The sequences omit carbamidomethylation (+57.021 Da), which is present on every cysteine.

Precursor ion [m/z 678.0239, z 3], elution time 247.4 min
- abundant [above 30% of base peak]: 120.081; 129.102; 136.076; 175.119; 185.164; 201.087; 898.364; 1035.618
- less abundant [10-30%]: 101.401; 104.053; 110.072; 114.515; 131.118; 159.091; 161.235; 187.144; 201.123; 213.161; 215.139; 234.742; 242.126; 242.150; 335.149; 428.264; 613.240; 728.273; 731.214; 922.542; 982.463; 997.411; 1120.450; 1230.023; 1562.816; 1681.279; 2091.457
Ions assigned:
- y1, 175.119
- y2, 335.149
- y4, 613.240
- y5, 728.273
- y7, 898.364
- b2, 215.139
- b9, 922.542
- b10, 1035.618
- a2, 187.144
- immonium H, 110.072
- immonium Y, 136.076
Best candidate: TLLSLHGSIIVGIDYDCR (probable)
Modifications: only the fixed ones; Source protein: Nidogen-2 (NID2, Q14112); Position in protein: 1135-1152

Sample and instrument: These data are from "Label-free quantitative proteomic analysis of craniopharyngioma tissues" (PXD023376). Species sampled: Homo sapiens. Experimental condition: material: tumor tissue; clinical group: adamantinomatous craniopharyngioma. The protein sample was treated with trypsin for digestion. Peptides were fragmented with HCD and the spectra were recorded on Q Exactive Plus.